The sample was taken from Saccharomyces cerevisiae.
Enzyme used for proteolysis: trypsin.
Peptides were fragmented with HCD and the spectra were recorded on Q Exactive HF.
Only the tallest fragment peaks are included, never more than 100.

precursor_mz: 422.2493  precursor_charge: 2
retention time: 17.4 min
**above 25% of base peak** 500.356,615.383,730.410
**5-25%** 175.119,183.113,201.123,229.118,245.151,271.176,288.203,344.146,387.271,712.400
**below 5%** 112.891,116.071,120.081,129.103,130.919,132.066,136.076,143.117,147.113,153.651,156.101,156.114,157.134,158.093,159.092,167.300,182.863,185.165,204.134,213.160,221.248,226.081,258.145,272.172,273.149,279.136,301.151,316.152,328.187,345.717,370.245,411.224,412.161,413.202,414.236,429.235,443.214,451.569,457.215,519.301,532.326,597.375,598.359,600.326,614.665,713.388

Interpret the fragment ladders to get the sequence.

The precursor is at m/z 422.2493, its charge is 2+, and its neutral mass is 842.484 Da.

Start at 19.018 (water plus a proton) and follow the y series from the C-terminus:
y1 175.119: +156.101 = R
y2 288.203: +113.084 = L/I
y3 387.271: +99.068 = V
y4 500.356: +113.085 = L/I
y5 615.383: +115.027 = D
y6 730.410: +115.027 = D
Last y -> MH+ (whole peptide): 113.08 = L/I

b series from the N-terminal end, starting value H+ (1.007):
b2 229.118: +228.111 = a gap that could be D + L/I, or E + V, or M + P
b3 344.146: +115.028 = D

The matching peptide is IDDIVLR; 842.486 Da is its calculated mass. Telling L from I takes more than these masses.

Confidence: firm, 99%
Identified fragments: {"y1-NH3": 158.093, "y1": 175.119, "int. IV-CO": 185.165, "a2": 201.123, "int. IV": 213.160, "b2": 229.118, "y2-NH3": 271.176, "y2": 288.203, "a3": 316.152, "int. DIV": 328.187, "b3": 344.146, "y3-NH3": 370.245, "y3": 387.271, "int. DDIV": 443.214, "y4": 500.356, "y5-H2O": 597.375, "y5-NH3": 598.359, "y5": 615.383, "y6-H2O": 712.400, "y6-NH3": 713.388, "y6": 730.410}